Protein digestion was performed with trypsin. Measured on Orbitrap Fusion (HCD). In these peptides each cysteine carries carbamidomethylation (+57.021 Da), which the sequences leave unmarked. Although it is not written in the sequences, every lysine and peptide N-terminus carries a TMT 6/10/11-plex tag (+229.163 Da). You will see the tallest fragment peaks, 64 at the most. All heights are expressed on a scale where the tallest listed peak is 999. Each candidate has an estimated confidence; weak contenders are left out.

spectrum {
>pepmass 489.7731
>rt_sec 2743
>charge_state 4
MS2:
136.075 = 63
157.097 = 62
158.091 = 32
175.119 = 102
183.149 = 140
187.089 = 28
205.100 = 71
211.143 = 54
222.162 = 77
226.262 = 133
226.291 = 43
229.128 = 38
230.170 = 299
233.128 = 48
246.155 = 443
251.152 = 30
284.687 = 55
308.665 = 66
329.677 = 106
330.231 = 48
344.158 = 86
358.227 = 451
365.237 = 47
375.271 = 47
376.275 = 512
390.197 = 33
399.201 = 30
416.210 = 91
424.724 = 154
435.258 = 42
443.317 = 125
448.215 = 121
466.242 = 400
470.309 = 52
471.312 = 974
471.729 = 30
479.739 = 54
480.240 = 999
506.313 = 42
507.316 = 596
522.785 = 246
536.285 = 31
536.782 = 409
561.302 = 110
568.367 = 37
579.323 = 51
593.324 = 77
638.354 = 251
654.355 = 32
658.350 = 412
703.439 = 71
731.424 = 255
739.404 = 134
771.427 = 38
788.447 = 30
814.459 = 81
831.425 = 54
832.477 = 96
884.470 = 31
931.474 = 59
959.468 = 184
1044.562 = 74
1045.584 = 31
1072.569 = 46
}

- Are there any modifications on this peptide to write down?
  The answer is no.

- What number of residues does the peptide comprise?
  Its length is 16 residues.

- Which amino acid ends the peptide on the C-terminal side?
  The residue is arginine (R).

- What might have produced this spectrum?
  RDDGTGQLLLPLSDAR, firm, 99%

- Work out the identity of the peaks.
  [(158.09, "y1-NH3"), (175.12, "y1"), (229.13, "y2-NH3"), (230.17, "tag ion"), (246.16, "y2"), (251.15, "b2^2"), (308.67, "b3^2"), (329.68, "y6^2"), (344.16, "y3-NH3"), (416.21, "b6^2"), (448.22, "y4"), (471.73, "b7-NH3^2"), (480.24, "b7^2"), (536.78, "b8^2"), (561.30, "y5"), (593.32, "b9^2"), (658.35, "y6"), (771.43, "y7"), (931.47, "a7"), (959.47, "b7")]

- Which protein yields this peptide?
  Plectin (PLEC, Q15149), residues 4003 to 4018.

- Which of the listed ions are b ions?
  b2, b3, b6, b7, b8 and b9.

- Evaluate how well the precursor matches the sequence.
  Referenced to the computed m/z of 489.7732, the error is -0.3 ppm.

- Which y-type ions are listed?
  y1, y2, y4, y5, y6 and y7.